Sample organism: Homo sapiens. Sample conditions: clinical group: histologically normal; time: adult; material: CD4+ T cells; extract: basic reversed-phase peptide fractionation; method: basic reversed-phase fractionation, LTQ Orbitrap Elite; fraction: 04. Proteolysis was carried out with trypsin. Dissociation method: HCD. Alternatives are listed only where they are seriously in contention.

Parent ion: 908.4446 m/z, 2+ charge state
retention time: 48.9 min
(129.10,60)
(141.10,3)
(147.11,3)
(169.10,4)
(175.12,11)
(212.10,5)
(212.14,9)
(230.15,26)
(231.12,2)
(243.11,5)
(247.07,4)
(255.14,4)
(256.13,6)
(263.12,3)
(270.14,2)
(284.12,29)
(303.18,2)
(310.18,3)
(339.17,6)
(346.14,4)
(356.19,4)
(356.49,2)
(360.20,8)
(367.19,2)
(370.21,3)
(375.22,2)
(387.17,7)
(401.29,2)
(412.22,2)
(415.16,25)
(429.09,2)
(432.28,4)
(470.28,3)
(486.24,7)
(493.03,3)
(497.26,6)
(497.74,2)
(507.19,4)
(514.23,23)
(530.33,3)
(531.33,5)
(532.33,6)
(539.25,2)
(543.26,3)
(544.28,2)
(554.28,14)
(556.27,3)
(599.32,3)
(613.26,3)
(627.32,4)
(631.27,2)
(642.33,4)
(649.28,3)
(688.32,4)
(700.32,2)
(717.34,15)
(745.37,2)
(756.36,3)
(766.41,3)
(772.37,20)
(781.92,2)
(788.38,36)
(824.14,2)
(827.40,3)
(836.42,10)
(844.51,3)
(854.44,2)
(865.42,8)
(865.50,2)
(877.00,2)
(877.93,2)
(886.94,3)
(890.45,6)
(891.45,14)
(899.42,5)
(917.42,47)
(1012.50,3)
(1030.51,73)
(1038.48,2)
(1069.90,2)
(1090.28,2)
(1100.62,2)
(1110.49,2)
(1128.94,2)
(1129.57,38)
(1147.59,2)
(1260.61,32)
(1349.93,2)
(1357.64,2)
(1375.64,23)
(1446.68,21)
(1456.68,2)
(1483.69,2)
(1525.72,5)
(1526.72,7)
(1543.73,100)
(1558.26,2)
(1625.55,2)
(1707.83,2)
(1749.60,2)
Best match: [Carbamyl]-TKPADMVIEAYGHGQR
Confidence: 99%
Mods: carbamylation on the N-terminus; Formula: C77H122N24O25S; Theoretical neutral mass: 1814.8734 Da; Share of listed intensity explained: 68%; Source protein: Pyridoxal phosphate homeostasis protein (PLPBP, O94903); Measured neutral mass: 1814.875 Da
Interpreted peaks:
141.10: internal-PA-28
169.10: internal-PA
175.12: y1
231.12: internal-MV
247.07: internal-DM
255.14: b2-18
256.13: b2-17
284.12: internal-PAD
303.18: y2
346.14: internal-DMV
360.20: y3
370.21: b3
412.22: internal-KPAD
415.16: internal-PADM
497.26: y4
514.23: internal-PADMV
539.25: b5-17
554.28: y5
556.27: b5
627.32: internal-PADMVI
688.32: y12^2+
700.32: y6-17
717.34: y6
772.37: y14^2+
788.38: y7
836.42: y15^2+
899.42: y8-18
917.42: y8
1012.50: y9-18
1030.51: y9
1129.57: y10
1260.61: y11
1357.64: y12-18
1375.64: y12
1446.68: y13
1456.68: b13
1525.72: y14-18
1526.72: y14-18 13C
1543.73: y14